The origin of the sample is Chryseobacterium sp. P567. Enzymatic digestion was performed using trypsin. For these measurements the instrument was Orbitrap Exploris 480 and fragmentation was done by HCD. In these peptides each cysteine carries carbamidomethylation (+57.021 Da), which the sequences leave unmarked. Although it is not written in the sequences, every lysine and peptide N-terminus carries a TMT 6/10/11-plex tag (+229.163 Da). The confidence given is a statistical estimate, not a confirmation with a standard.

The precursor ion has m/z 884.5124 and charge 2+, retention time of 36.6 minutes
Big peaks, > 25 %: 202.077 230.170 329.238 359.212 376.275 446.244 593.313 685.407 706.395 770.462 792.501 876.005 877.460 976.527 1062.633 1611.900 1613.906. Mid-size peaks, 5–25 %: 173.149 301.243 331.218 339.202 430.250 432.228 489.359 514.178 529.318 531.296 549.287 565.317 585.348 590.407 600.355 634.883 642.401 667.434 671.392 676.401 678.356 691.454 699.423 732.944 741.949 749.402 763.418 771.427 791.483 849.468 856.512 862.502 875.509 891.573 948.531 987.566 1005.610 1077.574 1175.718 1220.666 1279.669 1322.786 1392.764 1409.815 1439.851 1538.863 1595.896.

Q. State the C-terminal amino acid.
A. K = lysine.

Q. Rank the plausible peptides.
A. ESFIGNVTTTLK (99%)

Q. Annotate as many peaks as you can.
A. 230.170 intact tag, 376.275 y(1), 593.313 b(3), 1062.633 y(8), 877.460 b(6), 359.212 b(1), 706.395 b(4), 792.501 y(5), 876.005 parent-NH3++, 976.527 b(7), 446.244 b(2), 691.454 y(4), 875.509 parent-H2O++, 489.359 y(2), 590.407 y(3), 565.317 a(3), 763.418 b(5), 1409.815 y(11), 331.218 a(1), 1175.718 y(9), 1077.574 b(8), 891.573 y(6), 1005.610 y(7), 1279.669 b(10), 948.531 a(7), 1322.786 y(10), 1392.764 b(11), 849.468 a(6)

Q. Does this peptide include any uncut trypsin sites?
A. Count: 0.